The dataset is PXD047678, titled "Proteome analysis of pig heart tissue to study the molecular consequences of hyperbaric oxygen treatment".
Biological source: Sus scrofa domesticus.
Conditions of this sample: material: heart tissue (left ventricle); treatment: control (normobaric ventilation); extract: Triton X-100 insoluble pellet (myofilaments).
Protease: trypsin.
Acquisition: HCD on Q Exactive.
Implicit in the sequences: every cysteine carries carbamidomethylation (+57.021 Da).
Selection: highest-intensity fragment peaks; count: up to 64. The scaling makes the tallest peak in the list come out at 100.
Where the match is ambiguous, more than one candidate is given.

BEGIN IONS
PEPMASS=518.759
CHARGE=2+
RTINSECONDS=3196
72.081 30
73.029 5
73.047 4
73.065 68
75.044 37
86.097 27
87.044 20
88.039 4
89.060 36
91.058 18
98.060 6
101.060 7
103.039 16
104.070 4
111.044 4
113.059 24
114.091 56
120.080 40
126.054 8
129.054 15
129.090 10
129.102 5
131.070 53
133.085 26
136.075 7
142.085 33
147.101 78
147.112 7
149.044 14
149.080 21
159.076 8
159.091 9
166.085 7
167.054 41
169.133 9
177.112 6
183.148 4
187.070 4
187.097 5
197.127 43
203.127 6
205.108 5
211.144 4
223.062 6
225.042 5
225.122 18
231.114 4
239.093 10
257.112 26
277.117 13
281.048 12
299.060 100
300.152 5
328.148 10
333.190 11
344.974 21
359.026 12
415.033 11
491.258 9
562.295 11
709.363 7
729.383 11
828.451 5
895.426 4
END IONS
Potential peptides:
1) (ac)-VDAFAGTWK, probability 99%
Calculated monoisotopic mass: 1035.5025 Da | Explained intensity: 24% | Backbone bonds with an ion: 7 of 8
Peak labels:
| m/z | ion |
|---|---|
| 72.081 | imm. V |
| 88.039 | imm. D |
| 114.091 | a1 |
| 120.080 | imm. F |
| 129.102 | y1-H2O |
| 142.085 | b1 |
| 147.112 | y1 |
| 159.091 | imm. W |
| 257.112 | b2 |
| 300.152 | a3 |
| 328.148 | b3 |
| 333.190 | y2 |
| 491.258 | y4 |
| 562.295 | y5 |
| 709.363 | y6 |
| 895.426 | y8 |